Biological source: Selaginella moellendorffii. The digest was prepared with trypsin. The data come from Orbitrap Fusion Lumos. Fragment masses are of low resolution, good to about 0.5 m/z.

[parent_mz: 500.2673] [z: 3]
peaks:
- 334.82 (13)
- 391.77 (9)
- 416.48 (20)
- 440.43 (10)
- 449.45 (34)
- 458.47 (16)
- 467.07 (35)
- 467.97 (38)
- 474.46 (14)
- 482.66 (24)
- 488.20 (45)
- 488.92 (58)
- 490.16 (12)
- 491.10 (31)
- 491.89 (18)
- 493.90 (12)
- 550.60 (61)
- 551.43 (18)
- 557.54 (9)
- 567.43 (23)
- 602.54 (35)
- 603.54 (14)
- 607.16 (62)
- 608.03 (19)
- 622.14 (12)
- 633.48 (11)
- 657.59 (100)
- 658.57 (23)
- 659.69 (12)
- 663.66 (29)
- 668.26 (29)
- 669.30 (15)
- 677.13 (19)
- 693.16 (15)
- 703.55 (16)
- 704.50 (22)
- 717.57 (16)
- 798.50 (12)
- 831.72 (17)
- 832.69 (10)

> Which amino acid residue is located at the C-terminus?
K, lysine.

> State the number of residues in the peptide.
Residue count: 15.

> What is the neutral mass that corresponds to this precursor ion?
1497.780 Da, obtained as 3 × (m/z − 1.00728).

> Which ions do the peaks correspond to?
474.46 y4+
602.54 y6+
717.57 y7+
831.72 y8+
416.48 y8++
467.07 y9++
567.43 b6+
334.82 b7++
391.77 b8++
449.45 b9++
677.13 b14++
440.43 b9-H2O++ or a5+
603.54 y6+ iso1
832.69 y8+ iso1

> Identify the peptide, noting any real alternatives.
GHSVSVTNDGATILK
Match probability: 99%

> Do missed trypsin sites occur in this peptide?
Zero.

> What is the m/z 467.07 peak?
It is y9++ at m/z 467.07: the last 9 residues (TNDGATILK), charge 2+.

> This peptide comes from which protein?
CCT-beta (SELMODRAFT_171093, D8RFT3), residues 52 to 66 (shared; other genes: 1).